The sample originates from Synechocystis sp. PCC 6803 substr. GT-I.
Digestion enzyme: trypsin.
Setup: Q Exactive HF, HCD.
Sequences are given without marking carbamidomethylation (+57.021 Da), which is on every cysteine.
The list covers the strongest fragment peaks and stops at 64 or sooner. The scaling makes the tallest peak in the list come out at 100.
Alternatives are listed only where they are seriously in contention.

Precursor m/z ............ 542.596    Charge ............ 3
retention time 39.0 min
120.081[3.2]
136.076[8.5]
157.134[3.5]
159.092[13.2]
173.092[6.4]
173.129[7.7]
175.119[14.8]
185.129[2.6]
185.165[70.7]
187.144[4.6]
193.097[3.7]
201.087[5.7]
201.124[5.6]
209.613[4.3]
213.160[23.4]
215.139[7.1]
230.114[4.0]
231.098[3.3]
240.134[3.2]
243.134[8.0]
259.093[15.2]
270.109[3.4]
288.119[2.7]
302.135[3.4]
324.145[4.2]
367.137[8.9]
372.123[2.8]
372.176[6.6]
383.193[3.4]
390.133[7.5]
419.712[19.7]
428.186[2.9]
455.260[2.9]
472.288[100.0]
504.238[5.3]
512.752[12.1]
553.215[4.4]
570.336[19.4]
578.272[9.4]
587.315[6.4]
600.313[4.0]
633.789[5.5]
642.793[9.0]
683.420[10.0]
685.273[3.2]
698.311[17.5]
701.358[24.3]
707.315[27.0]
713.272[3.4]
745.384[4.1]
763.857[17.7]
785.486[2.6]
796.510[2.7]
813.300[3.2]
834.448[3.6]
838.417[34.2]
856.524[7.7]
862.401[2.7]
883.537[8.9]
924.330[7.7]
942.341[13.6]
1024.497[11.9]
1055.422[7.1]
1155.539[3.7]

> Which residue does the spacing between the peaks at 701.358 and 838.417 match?
Measured gap 137.059 versus residue mass 137.059: a match to histidine (H).

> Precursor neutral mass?
1624.766 Da, obtained as 3 × (m/z − 1.00728).

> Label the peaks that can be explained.
m/z 472.288: y4+
m/z 185.165: a2+
m/z 838.417: y7+
m/z 707.315: y11++
m/z 701.358: y6+
m/z 213.160: b2+
m/z 419.712: y7++
m/z 763.857: y12++
m/z 698.311: y11-H2O++
m/z 259.093: internal EE
m/z 175.119: y1+
m/z 159.092: immonium W
m/z 512.752: y8++
m/z 1024.497: y8+
m/z 578.272: y9++
m/z 642.793: y10++
m/z 367.137: internal HND
m/z 243.134: internal LE
m/z 173.129: internal SL-CO
m/z 390.133: internal EEM
m/z 215.139: internal LE-CO
m/z 372.176: internal LEE
m/z 587.315: y5+
m/z 201.124: internal SL
m/z 633.789: y10-H2O++
m/z 504.238: y8-NH3++
m/z 553.215: internal WHND
m/z 324.145: internal WH
m/z 1155.539: y9+
m/z 231.098: internal EE-CO
m/z 455.260: y4-NH3+
m/z 372.123: internal EEM-H2O

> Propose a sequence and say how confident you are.
1. VLEEMWHNDPSLR (99%)

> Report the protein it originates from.
Ferrochelatase (hemH, P54225), residues 140 to 152.

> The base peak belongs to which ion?
m/z 472.288 corresponds to y4+, i.e. the last 4 residues (PSLR), charge 1+.